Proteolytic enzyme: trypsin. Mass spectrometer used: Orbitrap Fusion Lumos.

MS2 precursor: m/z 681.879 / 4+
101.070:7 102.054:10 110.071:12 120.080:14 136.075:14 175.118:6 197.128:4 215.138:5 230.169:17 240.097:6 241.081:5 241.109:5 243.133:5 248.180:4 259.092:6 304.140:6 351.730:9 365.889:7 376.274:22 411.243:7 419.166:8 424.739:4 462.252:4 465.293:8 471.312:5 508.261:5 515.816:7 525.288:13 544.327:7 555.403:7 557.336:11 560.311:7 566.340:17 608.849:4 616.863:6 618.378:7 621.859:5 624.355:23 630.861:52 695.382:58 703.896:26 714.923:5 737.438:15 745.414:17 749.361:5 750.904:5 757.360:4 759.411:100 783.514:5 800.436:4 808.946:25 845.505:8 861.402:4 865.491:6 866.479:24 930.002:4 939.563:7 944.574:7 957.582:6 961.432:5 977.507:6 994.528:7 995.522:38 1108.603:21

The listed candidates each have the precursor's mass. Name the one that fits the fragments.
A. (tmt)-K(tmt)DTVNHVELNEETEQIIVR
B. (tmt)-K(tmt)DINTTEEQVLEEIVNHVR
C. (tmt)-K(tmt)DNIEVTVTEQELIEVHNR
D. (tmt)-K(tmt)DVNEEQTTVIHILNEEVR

Answer: B

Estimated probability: 99%
What each peak is: 101.070 (imm Q), 102.054 (imm E), 110.071 (imm H), 175.118 (y1), 215.138 (internal LE-CO), 230.169 (cleaved tag), 241.081 (internal EE-H2O), 243.133 (internal LE), 259.092 (internal EE), 351.730 (b2++), 411.243 (y3), 424.739 (y7-H2O++), 465.293 (b4++), 508.261 (y4-NH3), 515.816 (b5++), 525.288 (y4), 557.336 (b6-H2O++), 566.340 (b6++), 621.859 (b7-H2O++), 624.355 (y5), 630.861 (b7++), 695.382 (b8++), 737.438 (y6), 750.904 (b9-NH3++), 759.411 (b9++), 800.436 (b10-NH3++), 808.946 (b10++), 865.491 (b11++), 866.479 (y7), 930.002 (b12++), 977.507 (y8-H2O), 994.528 (b13++), 995.522 (y8), 1108.603 (y9)